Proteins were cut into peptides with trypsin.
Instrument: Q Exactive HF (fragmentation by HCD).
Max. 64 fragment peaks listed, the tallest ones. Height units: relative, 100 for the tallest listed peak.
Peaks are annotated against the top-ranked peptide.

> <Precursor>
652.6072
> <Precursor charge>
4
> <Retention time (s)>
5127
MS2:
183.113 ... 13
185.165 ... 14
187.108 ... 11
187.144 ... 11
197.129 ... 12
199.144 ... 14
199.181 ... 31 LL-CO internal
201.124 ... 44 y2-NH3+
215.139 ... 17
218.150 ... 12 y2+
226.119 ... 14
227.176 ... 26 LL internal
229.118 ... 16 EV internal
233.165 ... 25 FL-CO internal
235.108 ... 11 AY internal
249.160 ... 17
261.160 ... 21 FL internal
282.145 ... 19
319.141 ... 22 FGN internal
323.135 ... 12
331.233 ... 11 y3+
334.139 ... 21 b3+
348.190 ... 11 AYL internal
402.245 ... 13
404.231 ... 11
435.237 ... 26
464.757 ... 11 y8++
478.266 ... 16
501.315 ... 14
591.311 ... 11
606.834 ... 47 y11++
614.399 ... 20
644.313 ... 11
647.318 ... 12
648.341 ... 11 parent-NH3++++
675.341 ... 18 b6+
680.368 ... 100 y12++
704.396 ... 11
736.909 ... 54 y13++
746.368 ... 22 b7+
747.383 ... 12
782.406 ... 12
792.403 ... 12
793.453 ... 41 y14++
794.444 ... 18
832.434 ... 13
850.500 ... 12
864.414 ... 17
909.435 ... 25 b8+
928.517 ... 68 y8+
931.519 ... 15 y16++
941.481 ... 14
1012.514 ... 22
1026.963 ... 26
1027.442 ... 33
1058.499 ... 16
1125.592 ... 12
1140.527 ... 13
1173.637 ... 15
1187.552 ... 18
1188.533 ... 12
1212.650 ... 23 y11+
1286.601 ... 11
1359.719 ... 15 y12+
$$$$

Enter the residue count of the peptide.
Its length is 23 residues.

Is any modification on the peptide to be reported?
No reportable modification.

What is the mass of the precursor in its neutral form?
With 1.00728 as the proton mass, (m/z − 1.00728) × 4 = 2606.400 Da.

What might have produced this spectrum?
ADFLEVAYLLIFGNLPNKEELAK
Certainty: 0.99
Competing matches: none close

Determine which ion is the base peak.
The ion y12++ gives the peak at m/z 680.368; it corresponds to the last 12 residues (FGNLPNKEELAK), charge 2+.

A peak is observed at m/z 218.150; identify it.
Peak at m/z 218.150, assigned y2+: the last 2 residues (AK), charge 1+.

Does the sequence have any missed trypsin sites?
1 (after K18).